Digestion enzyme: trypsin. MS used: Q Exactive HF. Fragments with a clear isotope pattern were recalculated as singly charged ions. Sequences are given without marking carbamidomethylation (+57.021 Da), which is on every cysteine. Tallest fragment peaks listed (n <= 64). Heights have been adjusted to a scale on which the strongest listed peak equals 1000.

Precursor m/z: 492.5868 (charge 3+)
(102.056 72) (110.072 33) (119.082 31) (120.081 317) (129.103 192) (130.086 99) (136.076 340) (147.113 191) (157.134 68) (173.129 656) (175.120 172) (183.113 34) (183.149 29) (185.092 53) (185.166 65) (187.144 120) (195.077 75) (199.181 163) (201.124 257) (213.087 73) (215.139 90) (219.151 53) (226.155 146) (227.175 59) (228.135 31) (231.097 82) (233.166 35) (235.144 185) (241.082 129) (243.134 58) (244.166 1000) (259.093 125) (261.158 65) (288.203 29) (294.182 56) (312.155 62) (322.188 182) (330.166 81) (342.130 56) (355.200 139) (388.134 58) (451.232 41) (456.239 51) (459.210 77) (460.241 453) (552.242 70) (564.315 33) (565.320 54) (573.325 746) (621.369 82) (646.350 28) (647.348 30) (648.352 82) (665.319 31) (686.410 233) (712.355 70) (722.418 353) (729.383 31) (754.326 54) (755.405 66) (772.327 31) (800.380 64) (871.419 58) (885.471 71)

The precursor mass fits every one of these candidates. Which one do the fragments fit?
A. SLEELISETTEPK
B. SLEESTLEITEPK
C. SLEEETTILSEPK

C

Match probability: 0.99
What each peak is:
147.113 y1 +K
244.166 y2 +P
460.241 y4 +SE
573.325 y5 +L
686.410 y6 +I
201.124 b2 +SL
330.166 b3 +E
459.210 b4 +E
129.103 y1-18
130.086 y1-17
226.155 y2-18
355.200 y3-18
183.113 b2-18
312.155 b3-18
173.129 a2
187.144 TI-28 internal
199.181 IL-28 internal
213.087 ET-18 internal
215.139 TI internal
227.175 IL internal
231.097 ET internal
241.082 EE-18 internal
243.134 LE internal
259.093 EE internal
388.134 EEE internal
102.056 imm. E